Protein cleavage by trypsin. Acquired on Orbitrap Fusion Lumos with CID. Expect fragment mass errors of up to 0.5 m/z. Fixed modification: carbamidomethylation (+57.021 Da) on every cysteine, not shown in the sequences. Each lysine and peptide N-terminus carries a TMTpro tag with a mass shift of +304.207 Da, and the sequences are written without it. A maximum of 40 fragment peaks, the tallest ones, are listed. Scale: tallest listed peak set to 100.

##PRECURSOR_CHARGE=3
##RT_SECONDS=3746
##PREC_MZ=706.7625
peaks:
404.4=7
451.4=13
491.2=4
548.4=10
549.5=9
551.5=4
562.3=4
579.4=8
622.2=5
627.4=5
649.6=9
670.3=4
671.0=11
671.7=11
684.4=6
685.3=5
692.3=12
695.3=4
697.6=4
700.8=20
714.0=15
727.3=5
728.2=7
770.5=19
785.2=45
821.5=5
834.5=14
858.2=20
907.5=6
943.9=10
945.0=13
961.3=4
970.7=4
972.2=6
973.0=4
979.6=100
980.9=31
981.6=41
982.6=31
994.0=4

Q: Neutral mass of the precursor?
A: It comes to 2117.266 Da, via (m/z − 1.00728) × 3.

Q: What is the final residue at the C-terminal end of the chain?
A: That is lysine (K).

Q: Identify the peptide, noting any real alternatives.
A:
- VFAENKEIQK [0.99]

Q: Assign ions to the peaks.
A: 404.4: b1, 451.4: y1, 551.5: b2, 579.4: y2, 627.4: y5^2+, 649.6: b6^2+, 684.4: y6^2+, 692.3: y3, 700.8: precursor-H2O^3+, 714.0: b7^2+, 770.5: b8^2+, 821.5: y4, 834.5: b9^2+, 858.2: y9^2+

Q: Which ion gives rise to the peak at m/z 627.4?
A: m/z 627.4, ion y5^2+, the last 5 residues (KEIQK), charge 2+.

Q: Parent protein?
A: Anterior gradient protein 2 homolog (AGR2, O95994), residues 90 to 99.

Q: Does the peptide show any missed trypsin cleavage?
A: 1 in total, after K6.